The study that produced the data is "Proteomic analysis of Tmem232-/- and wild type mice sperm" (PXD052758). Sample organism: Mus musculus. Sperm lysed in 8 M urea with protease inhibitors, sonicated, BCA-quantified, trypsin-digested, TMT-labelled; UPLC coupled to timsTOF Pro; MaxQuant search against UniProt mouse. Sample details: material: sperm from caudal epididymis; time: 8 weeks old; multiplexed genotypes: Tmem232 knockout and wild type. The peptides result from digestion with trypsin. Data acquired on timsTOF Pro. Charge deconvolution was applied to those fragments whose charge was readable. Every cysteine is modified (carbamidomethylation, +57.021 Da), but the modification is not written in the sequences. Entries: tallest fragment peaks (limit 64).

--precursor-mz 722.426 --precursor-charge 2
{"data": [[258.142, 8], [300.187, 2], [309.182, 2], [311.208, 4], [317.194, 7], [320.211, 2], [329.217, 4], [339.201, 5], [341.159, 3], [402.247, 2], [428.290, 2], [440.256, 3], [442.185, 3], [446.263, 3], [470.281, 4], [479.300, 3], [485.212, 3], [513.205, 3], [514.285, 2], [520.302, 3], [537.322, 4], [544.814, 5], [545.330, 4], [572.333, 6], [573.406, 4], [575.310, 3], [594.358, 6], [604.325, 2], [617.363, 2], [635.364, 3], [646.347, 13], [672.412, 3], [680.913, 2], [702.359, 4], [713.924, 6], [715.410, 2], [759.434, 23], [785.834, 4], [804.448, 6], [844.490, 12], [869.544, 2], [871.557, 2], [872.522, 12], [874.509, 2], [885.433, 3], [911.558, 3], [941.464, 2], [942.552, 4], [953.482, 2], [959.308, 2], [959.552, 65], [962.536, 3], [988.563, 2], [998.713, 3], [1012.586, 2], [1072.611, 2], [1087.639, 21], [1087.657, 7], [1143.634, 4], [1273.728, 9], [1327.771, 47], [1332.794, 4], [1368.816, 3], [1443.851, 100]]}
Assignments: 1443.851 (parent), 959.552 (y9), 759.434 (y7), 1087.639 (y10), 646.347 (y6), 872.522 (y8), 1273.728 (y12), 258.142 (b3), 572.333 (b6), 713.924 (parent-17^2), 339.201 (b4-18), 329.217 (internal KSI), 311.208 (internal KSI-18), 575.310 (y5), 446.263 (y4), 635.364 (b13^2), 1368.816 (y13-18), 869.544 (b9), 300.187 (internal LSV)
Peptide call: GLSVKSILAELTGR, probability 0.99
PTMs: none
Chemical formula: C63H114N18O20
Monoisotopic mass: 1442.8457 Da
Explained intensity: 60%
Source protein: Pyruvate dehydrogenase E1 component subunit alpha, testis-specific form, mitochondrial (Pdha2, P35487)
Location: 129-142
Species: Mus musculus